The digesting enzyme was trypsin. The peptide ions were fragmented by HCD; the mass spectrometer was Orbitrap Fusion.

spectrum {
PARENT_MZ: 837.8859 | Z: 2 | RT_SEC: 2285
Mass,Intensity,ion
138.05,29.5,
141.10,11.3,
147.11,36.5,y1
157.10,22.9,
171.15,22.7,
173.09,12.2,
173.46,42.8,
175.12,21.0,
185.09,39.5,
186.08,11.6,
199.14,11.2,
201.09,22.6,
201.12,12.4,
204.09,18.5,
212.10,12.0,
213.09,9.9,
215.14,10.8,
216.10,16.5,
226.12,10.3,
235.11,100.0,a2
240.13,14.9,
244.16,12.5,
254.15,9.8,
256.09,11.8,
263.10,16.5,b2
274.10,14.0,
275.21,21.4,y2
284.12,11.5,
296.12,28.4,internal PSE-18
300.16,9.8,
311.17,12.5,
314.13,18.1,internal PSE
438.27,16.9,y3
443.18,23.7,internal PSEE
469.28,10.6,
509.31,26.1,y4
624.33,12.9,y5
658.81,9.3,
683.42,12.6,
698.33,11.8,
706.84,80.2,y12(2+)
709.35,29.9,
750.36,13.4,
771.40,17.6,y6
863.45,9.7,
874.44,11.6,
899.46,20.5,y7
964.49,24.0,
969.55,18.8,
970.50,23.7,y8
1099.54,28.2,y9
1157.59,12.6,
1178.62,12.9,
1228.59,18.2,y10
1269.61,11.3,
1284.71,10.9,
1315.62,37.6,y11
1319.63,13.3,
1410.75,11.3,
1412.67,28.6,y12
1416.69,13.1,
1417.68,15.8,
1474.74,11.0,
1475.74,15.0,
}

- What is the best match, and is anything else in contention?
  DFPSEEAQFDAYKK
Assignment confidence: 0.99

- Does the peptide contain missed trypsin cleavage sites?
  Missed after K13; count 1.

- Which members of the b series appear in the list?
  b2.

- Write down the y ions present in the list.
  y1, y2, y3, y4, y5, y6, y7, y8, y9, y10, y11 and y12.